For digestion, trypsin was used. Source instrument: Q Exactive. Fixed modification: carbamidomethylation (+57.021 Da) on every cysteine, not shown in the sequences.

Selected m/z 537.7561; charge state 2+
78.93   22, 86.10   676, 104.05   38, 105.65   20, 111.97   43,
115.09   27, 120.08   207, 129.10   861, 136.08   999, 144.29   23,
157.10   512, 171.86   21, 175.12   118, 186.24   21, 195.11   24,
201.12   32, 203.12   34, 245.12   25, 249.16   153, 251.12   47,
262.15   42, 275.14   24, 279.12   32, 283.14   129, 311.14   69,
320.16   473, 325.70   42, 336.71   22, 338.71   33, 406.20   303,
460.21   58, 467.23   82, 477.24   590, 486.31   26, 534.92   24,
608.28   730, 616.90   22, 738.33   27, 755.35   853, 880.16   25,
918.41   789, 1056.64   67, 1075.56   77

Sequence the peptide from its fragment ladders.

Precursor: m/z 537.7561; charge: 2+; neutral mass: 1073.498 Da.

y series from the C-terminal end, starting value H2O + H+ (19.018):
y1 175.12: +156.10 = R
y2 262.15: +87.03 = S
y4 406.20: +144.05 = possibly G + S
y5 477.24: +71.04 = A
y6 608.28: +131.04 = M
y7 755.35: +147.07 = F
y8 918.41: +163.06 = Y
From: last y ion; to: whole peptide (MH+); difference: 156.09 = possibly R, or G + V

The b series is read from the N-terminus and starts from a proton (1.007):
b? 157.10: +156.09 = possibly R, or G + V
b? 320.16: +163.06 = Y
b? 467.23: +147.07 = F

The steps fix [gap 156.09]YFMA[gap 144.05]SR, where a mass stands for residues that they leave open.

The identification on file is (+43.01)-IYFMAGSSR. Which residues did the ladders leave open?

156.09: (+43.01)-I, 156.090 by calculation
144.05: GS, 144.053 by calculation
Peptide mass: 1073.496 Da (calculated).

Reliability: 90%
Peak assignments:
m/z 175.12: y1
m/z 262.15: y2
m/z 406.20: y4
m/z 477.24: y5
m/z 608.28: y6
m/z 755.35: y7
m/z 918.41: y8
m/z 157.10: b1
m/z 320.16: b2
m/z 467.23: b3
m/z 245.12: y2-NH3
m/z 460.21: y5-NH3
m/z 738.33: y7-NH3
m/z 129.10: a1
m/z 251.12: int(FM-CO)
m/z 279.12: int(FM)
m/z 283.14: int(YF-CO)
m/z 311.14: int(YF)
m/z 86.10: immonium L/I
m/z 104.05: immonium M
m/z 120.08: immonium F
m/z 136.08: immonium Y